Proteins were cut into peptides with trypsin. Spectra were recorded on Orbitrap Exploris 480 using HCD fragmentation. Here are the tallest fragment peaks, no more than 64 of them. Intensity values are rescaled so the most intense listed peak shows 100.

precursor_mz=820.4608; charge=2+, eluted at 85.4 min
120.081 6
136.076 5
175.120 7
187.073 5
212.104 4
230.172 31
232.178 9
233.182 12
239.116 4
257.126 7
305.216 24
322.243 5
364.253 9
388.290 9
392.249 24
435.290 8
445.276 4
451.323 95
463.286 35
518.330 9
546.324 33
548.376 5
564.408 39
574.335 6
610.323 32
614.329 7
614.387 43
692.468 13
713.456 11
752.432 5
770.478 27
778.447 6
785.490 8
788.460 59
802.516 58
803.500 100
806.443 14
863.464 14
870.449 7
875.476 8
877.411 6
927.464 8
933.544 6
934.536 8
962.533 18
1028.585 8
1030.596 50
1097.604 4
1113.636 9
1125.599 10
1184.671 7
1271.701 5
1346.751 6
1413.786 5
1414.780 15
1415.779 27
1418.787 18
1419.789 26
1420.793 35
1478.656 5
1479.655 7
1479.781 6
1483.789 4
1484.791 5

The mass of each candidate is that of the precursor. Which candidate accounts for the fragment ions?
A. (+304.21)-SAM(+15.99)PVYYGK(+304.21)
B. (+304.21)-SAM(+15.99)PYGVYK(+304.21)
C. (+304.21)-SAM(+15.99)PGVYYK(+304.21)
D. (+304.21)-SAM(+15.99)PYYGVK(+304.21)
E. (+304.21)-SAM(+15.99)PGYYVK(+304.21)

B fits best.

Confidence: 99%
Annotation: 451.323 = y1 +K(+304.21) | 614.387 = y2 +Y | 713.456 = y3 +V | 770.478 = y4 +G | 933.544 = y5 +Y | 1030.596 = y6 +P | 392.249 = b1 +(+304.21)-S | 463.286 = b2 +A | 610.323 = b3 +M(+15.99) | 870.449 = b5 +PY | 927.464 = b6 +G | 1113.636 = y7-CH4SO | 1184.671 = y8-CH4SO | 445.276 = b2-H2O | 546.324 = b3-CH4SO | 806.443 = b5-CH4SO | 863.464 = b6-CH4SO | 962.533 = b7-CH4SO | 1125.599 = b8-CH4SO | 364.253 = a1 | 435.290 = a2 | 788.460 = precursor-CH4SO^2 | 136.076 = imm(Y) | 305.216 = whole tag